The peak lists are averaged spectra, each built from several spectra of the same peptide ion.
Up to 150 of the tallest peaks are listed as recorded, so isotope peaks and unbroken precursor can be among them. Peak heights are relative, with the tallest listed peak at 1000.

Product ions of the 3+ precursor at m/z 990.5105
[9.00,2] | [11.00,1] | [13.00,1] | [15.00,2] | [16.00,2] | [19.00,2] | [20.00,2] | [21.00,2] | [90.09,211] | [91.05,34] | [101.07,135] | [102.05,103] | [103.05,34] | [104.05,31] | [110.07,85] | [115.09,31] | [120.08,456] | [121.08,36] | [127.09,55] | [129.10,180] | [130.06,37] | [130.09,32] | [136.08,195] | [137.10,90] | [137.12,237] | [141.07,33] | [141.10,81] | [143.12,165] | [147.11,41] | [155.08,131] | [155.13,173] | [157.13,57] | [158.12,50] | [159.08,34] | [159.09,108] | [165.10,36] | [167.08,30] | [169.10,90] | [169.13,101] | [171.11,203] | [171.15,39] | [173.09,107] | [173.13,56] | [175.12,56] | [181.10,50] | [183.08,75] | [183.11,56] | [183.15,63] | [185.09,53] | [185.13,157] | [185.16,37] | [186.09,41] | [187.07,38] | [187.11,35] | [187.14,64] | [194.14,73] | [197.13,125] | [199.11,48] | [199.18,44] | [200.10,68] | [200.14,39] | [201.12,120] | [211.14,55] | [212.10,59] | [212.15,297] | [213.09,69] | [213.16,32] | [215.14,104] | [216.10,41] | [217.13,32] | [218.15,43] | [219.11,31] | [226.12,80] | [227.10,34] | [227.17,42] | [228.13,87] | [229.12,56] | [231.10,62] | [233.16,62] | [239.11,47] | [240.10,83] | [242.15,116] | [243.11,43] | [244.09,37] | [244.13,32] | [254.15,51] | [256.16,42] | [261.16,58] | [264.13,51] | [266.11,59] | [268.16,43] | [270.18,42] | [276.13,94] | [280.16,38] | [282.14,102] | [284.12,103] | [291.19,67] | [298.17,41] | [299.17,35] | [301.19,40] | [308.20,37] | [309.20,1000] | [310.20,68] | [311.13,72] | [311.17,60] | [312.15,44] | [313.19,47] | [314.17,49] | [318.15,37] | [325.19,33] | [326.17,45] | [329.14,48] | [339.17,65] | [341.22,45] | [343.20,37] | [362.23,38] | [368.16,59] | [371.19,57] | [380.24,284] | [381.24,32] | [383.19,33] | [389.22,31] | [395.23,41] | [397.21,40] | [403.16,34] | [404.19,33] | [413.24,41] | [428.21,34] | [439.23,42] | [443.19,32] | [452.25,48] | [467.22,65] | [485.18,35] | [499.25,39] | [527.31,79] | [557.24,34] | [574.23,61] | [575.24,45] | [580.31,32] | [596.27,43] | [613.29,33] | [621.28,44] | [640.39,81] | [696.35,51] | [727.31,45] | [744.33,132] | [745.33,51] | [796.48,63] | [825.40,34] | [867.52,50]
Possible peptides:
1. AVAEGANMPTTIEATELFQQAGVLFAPGK(+8), probability 0.90
Theoretical neutral mass: 2968.5096 Da
Explained intensity: 44%
Backbone bonds with an ion: 15 of 28
Species: Escherichia coli
Fragment matches:
m/z 101.07: imm(Q)
m/z 102.05: imm(E)
m/z 104.05: imm(M)
m/z 120.08: imm(F)
m/z 121.08: imm(F) isotope
m/z 137.12: y1-H2O
m/z 143.12: a2
m/z 155.13: y1
m/z 171.11: b2
m/z 194.14: y2-H2O
m/z 212.15: y2
m/z 226.12: internal APG
m/z 228.13: internal AGV
m/z 242.15: b3
m/z 243.11: internal GAN
m/z 270.18: internal GVL
m/z 291.19: y3-H2O
m/z 309.20: y3
m/z 310.20: y3 isotope
m/z 314.17: internal IEA
m/z 329.14: internal AEGA
m/z 341.22: internal AGVL
m/z 343.20: a4
m/z 362.23: y4-H2O
m/z 371.19: b4
m/z 380.24: y4
m/z 381.24: y4 isotope
m/z 389.22: internal LFQ
m/z 404.19: internal FQQ
m/z 413.24: internal PTTI
m/z 428.21: b5
m/z 499.25: b6
m/z 527.31: y5
m/z 596.27: b7-NH3
m/z 613.29: b7
m/z 640.39: y6
m/z 727.31: b8-NH3
m/z 744.33: b8
m/z 745.33: b8 isotope
m/z 796.48: y8
m/z 867.52: y9

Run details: Sample origin: Escherichia coli. The fragments were produced by HCD.